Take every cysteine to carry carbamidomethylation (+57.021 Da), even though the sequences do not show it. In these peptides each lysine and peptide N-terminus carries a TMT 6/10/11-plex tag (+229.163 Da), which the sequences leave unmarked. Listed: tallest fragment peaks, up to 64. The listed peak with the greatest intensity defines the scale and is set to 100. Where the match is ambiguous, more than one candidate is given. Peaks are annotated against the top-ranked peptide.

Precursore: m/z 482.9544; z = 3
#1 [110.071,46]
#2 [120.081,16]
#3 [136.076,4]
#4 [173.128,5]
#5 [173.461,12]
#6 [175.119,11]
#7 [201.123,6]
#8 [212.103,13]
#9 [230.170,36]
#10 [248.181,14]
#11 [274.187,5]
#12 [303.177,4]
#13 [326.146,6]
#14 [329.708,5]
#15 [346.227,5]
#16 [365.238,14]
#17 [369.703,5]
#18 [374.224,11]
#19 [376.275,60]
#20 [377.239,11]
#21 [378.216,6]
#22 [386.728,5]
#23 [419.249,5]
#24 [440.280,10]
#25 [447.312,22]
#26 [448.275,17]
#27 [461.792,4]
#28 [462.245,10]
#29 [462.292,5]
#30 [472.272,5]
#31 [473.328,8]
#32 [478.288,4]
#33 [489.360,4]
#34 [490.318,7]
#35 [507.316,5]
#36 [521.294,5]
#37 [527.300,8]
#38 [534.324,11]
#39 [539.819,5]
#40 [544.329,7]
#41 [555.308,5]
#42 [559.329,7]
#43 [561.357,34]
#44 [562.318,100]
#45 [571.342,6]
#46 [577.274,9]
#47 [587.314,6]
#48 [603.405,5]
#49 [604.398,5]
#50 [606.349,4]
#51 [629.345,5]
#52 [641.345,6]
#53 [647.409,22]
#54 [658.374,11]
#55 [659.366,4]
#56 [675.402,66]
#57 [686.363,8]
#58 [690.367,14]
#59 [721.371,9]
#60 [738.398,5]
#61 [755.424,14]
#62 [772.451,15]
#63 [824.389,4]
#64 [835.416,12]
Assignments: y1 +K at 376.275, y2 +A at 447.312, y3 +N at 561.357, y5++ +PN at 386.728, b1 +F at 377.239, b2 +A at 448.275, b3 +N at 562.318, b4 +L at 675.402, b5 +P at 772.451, y3-NH3 at 544.329, y5-NH3++ at 378.216, y8-NH3++ at 527.300, b4-NH3 at 658.374, b5-NH3 at 755.424, a3 at 534.324, a4 at 647.409, int(PN) at 212.103, int(PNN) at 326.146, imm. F at 120.081, cleaved tag at 230.170
Peptide call: FANLPNNAK, 99%
Error: +1.2 ppm; Explained intensity: 58%; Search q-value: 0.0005; Source protein: Tether containing UBX domain for GLUT4 (ASPSCR1, Q9BZE9); Residues: 67-75; Organism: Homo sapiens; Precursor neutral mass: 1445.841 Da; Residues the ladder does not order: none

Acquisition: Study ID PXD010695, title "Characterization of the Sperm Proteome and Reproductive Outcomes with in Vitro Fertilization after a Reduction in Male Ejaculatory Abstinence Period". The biological material was derived from Homo sapiens. Conditions of this sample: material: sperm from semen; clinical group: normal. Digested with trypsin. Mass spectrometer: Orbitrap Fusion. Fragmentation method: HCD.